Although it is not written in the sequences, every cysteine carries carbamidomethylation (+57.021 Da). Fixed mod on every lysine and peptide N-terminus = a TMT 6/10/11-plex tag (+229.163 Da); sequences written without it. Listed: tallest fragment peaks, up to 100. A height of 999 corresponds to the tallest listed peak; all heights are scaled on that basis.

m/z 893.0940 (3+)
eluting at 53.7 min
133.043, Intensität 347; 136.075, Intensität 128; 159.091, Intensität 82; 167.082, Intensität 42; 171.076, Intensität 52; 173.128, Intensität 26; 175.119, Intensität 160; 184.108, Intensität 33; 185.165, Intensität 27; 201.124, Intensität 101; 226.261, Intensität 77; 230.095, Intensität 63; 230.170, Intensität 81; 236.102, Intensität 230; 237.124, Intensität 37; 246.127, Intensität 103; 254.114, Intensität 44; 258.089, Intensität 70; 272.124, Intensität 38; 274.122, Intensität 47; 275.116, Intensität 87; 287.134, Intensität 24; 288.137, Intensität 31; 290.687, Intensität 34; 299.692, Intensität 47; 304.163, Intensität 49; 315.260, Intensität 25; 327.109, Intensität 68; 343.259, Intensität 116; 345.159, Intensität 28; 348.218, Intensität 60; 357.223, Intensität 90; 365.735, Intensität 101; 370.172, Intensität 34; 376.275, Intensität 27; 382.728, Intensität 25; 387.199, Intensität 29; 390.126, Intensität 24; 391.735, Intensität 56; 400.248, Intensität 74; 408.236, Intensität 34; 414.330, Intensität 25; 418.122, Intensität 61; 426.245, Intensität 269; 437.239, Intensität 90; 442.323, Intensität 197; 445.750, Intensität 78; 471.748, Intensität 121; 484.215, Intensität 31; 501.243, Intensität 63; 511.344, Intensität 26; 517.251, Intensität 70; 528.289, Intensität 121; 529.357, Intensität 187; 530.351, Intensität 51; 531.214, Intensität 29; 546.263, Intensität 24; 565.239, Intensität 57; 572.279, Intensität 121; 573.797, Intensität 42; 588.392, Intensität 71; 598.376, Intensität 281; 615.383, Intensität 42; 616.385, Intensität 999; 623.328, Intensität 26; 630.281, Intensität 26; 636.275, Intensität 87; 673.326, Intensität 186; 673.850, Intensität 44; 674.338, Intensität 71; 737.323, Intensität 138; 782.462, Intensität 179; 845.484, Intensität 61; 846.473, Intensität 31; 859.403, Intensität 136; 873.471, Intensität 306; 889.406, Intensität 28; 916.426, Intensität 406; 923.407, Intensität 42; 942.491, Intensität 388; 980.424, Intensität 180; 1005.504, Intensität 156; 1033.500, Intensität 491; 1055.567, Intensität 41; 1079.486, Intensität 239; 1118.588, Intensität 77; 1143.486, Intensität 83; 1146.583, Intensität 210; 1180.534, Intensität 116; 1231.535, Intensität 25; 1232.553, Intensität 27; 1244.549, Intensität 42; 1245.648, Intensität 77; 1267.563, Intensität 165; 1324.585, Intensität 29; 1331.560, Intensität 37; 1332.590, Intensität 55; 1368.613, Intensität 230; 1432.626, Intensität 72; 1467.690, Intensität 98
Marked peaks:
- immonium C(cam), 133.043
- immonium Y, 136.075
- immonium W, 159.091
- y1+, 175.119
- whole tag, 230.170
- int. SSP-H2O, 254.114
- int. SSP, 272.124
- y4-H2O++, 274.122
- y2-NH3+, 287.134
- y2+, 304.163
- a1+, 315.260
- y3-CH4SO+, 387.199
- a2+, 414.330
- int. PCC, 418.122
- b2+, 442.323
- y4-CH4SO+, 501.243
- b3-H2O+, 511.344
- b3+, 529.357
- y4+, 565.239
- y5-CH4SO+, 572.279
- a4+, 588.392
- b4-H2O+, 598.376
- b4+, 616.385
- y5+, 636.275
- y6-CH4SO+, 673.326
- y6+, 737.323
- y7-CH4SO+, 859.403
- b6+, 873.471
- y8-CH4SO+, 916.426
- y7+, 923.407
- y8+, 980.424
- a7+, 1005.504
- b7+, 1033.500
- y9-CH4SO+, 1079.486
- a8+, 1118.588
- y9+, 1143.486
- b8+, 1146.583
- y10-CH4SO+, 1180.534
- y10+, 1244.549
- b9+, 1245.648
- y11-CH4SO+, 1267.563
- y11+, 1331.560
- y12-CH4SO+, 1368.613
- y12+, 1432.626
- y13-CH4SO+, 1467.690
Likeliest peptide: LVSSPCCIVTSTYGWTANM(+15.99)ER
Certainty: 0.99
Modified residues: oxidation on M19
Monoisotopic mass: 2676.2549 Da
Precursor mass error: +2.0 ppm
Backbone bonds with an ion: 17 of 20
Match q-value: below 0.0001
Measured neutral mass: 2676.260 Da

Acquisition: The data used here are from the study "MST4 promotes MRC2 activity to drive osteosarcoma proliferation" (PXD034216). This one is from Homo sapiens. Recorded for this sample: strain: SaOS-2; material: osteosarcoma cells; tmt mix: MST4 overexpression and empty vector control, three replicates each. Peptides were generated by digestion with trypsin. Note that the data were acquired on Orbitrap Fusion with HCD fragmentation.